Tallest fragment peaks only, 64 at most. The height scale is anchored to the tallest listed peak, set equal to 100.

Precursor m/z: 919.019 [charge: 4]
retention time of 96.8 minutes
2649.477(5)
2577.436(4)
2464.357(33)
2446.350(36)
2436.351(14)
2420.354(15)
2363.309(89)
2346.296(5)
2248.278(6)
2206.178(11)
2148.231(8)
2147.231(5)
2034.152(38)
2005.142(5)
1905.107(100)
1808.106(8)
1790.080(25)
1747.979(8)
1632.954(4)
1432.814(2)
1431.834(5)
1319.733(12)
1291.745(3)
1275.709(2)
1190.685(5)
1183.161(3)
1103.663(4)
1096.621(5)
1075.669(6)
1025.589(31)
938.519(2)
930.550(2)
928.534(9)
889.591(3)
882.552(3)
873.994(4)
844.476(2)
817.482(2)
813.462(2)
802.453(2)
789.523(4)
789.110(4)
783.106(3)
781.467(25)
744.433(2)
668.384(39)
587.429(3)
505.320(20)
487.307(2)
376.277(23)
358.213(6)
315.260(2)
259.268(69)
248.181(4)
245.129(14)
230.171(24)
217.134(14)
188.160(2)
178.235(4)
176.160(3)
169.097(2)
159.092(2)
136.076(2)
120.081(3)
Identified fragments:
| m/z | ion |
|---|---|
| 120.081 | imm F |
| 136.076 | imm Y |
| 159.092 | imm W |
| 169.097 | internal AP |
| 217.134 | internal PF-CO |
| 230.171 | intact tag |
| 245.129 | internal PF |
| 358.213 | internal PFL |
| 376.277 | y1 |
| 487.307 | y2-H2O |
| 505.320 | y2 |
| 587.429 | b1 |
| 668.384 | y3 |
| 781.467 | y4 |
| 789.523 | b3 |
| 928.534 | y5 |
| 1025.589 | y6 |
| 1075.669 | a5 |
| 1096.621 | y7 |
| 1103.663 | b5 |
| 1190.685 | b6 |
| 1291.745 | a7 |
| 1319.733 | b7 |
| 1432.814 | b8 |
| 1790.080 | b9 |
| 1905.107 | b10 |
| 2034.152 | b11 |
| 2147.231 | b12 |
| 2148.231 | b12 isotope |
| 2248.278 | b13 |
| 2346.296 | b14-NH3 |
| 2363.309 | b14 |
| 2436.351 | a15 |
| 2446.350 | b15-H2O |
| 2464.357 | b15 |
| 2577.436 | b16 |
Call: (+229.16)-K(+229.16)TTQWSEIK(+229.16)N(+0.98)EITDTLAPFLYEK(+229.16), fairly confident, 95%
Calculated mass: 3672.0474 Da | Explained intensity: 77% | Bonds covered: 20 of 22 | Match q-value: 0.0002 | Organism: Bacillus subtilis | Stretches of unproven order: Q4-W5

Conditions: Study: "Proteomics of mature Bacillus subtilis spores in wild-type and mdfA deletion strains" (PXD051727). The sample under study is from Bacillus subtilis PY79. Sample conditions: strain: PY79; material: mature spores; extract: high pH reversed-phase peptide fraction; fraction: 6. Peptides were produced with trypsin as the protease. Instrument = Orbitrap Fusion.